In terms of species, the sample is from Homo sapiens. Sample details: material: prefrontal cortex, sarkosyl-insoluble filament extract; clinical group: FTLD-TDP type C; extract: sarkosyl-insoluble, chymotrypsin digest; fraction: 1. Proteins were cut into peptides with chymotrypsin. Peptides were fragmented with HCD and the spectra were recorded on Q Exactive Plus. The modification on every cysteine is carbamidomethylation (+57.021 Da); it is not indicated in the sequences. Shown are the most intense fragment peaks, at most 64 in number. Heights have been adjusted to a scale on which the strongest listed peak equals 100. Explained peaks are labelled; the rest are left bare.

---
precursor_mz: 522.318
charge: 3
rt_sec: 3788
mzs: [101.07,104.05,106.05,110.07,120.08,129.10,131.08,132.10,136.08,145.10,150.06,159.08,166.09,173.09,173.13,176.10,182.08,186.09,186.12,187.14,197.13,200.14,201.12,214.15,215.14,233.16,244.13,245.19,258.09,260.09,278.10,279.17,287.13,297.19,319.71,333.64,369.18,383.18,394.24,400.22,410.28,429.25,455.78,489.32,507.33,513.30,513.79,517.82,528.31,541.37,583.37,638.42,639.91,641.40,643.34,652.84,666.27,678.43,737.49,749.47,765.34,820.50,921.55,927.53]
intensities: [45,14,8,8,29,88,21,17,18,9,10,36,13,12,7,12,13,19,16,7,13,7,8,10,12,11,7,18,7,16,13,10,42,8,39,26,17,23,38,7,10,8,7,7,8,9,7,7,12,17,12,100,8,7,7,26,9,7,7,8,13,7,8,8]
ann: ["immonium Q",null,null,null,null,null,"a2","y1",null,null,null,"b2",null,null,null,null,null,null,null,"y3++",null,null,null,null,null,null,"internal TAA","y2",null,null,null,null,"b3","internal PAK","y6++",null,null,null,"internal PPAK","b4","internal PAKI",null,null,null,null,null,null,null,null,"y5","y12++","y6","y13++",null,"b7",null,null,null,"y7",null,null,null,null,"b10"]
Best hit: TGQITAAGKVPPAKIL (99%)
Modified residues: none | Chemical formula: C71H125N19O20 | Monoisotopic mass: 1563.9348 Da | Share of listed intensity explained: 43% | Cleavages seen: 10 of 15 | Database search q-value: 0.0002 | Protein match: NAD(P) transhydrogenase, mitochondrial (NNT, Q13423) | Location: 216-231 | Taxon: Homo sapiens | Observed mass: 1563.932 Da